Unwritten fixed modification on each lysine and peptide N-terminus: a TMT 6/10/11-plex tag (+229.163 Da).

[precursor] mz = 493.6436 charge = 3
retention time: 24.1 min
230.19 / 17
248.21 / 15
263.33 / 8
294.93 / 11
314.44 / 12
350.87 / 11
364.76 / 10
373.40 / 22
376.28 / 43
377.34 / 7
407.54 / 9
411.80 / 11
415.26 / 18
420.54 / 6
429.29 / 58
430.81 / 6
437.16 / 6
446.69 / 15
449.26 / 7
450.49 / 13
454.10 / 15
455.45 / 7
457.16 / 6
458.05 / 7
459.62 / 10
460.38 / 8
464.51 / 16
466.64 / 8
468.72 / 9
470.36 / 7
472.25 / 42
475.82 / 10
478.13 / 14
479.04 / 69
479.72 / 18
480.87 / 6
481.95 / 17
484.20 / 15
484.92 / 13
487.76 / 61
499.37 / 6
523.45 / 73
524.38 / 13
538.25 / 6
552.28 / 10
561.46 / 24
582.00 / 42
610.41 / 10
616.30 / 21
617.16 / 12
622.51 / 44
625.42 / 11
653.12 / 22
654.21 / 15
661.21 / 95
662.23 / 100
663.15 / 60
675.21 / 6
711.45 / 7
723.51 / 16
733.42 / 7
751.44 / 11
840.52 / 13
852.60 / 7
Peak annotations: y2 +FK at 523.45; y3 +V at 622.51; y4 +Q(+0.98) at 751.44; y5 +T at 852.60; b2 +RL at 499.37; b3++ +Q at 314.44; b4++ +T at 364.76; b5++ +Q(+0.98) at 429.29; b6++ +V at 479.04; b7++ +F at 552.28; b3-NH3 at 610.41; b5-H2O++ at 420.54; y1 or y4++ at 376.28; parent-H2O+++ at 487.76; y2 isotope at 524.38
Peptide call: RLQTQ(+0.98)VFK, probability 98%
Elemental formula: C62[13C]8H117N15[15N]2O17; Error: +4.5 ppm; Intensity explained: 33%; Cleavages seen: 6 of 7; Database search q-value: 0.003; From protein: Small ribosomal subunit protein uS4 (RPS9, P46781); Residues: 109-116; Taxon: Homo sapiens; Observed mass: 1477.909 Da; Stretches of unproven order: R1-L2

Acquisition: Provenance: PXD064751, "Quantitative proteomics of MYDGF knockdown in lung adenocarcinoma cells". organism=Homo sapiens. Proteolysis was carried out with trypsin. Setup: Orbitrap Fusion Lumos, CID. The fragment scans are low resolution (about ±0.5 m/z).